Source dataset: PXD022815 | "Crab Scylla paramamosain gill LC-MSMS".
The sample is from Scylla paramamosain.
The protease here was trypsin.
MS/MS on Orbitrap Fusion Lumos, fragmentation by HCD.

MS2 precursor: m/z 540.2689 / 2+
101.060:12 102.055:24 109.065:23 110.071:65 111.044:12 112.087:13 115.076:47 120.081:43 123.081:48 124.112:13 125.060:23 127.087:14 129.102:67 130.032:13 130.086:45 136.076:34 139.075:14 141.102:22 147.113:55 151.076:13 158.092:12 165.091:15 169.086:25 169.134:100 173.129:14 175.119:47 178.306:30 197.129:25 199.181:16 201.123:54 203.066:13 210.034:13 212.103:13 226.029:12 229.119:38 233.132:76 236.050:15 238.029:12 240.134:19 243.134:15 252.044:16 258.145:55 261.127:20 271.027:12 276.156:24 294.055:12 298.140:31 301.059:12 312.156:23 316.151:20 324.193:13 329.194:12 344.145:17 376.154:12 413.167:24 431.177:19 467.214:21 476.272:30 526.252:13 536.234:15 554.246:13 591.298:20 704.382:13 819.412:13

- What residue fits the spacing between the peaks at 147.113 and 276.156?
  They sit 129.043 apart, and that matches glutamate (E) (residue mass 129.043).

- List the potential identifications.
  #1 M(ox)LDIDSLEK (near certain, 99%)

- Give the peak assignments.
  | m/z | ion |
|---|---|
| 102.055 | immonium E |
| 129.102 | y1-H2O+ |
| 130.086 | y1-NH3+ |
| 147.113 | y1+ |
| 197.129 | b2-CH4SO+ |
| 233.132 | a2+ |
| 258.145 | y2-H2O+ |
| 261.127 | b2+ |
| 276.156 | y2+ |
| 298.140 | internal-IDS-H2O |
| 312.156 | b3-CH4SO+ |
| 316.151 | internal-IDS |
| 344.145 | internal-DID |
| 376.154 | b3+ |
| 431.177 | internal-DIDS |
| 476.272 | y4+ |
| 591.298 | y5+ |
| 704.382 | y6+ |
| 819.412 | y7+ |